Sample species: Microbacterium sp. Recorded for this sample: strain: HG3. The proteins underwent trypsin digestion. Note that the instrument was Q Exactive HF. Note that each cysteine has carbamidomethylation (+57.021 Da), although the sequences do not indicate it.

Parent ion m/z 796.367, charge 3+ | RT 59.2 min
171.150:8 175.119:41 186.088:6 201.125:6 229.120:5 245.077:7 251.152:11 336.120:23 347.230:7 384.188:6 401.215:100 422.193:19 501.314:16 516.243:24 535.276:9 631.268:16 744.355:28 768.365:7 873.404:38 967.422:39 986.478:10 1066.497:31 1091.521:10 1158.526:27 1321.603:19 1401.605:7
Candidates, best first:
* FHHISTDEVYGDLELDDPER (firm, 99%)
Mods: none
Backbone bonds with an ion: 12 of 19
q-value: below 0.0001
Observed mass: 2386.079 Da
Order not shown by the fragments: F1-H3, S5-E8, G11-D12, P18-E19
Ion assignments:
175.119 → y1
401.215 → y3
516.243 → y4
631.268 → y5
744.355 → y6
873.404 → y7
986.478 → y8
1158.526 → y10
1321.603 → y11
422.193 → b3
535.276 → b4
967.422 → b8
1066.497 → b9
1401.605 → b12
384.188 → y3-NH3
201.125 → int. IS
229.120 → int. EV
245.077 → int. DE
251.152 → int. HI
336.120 → int. YGD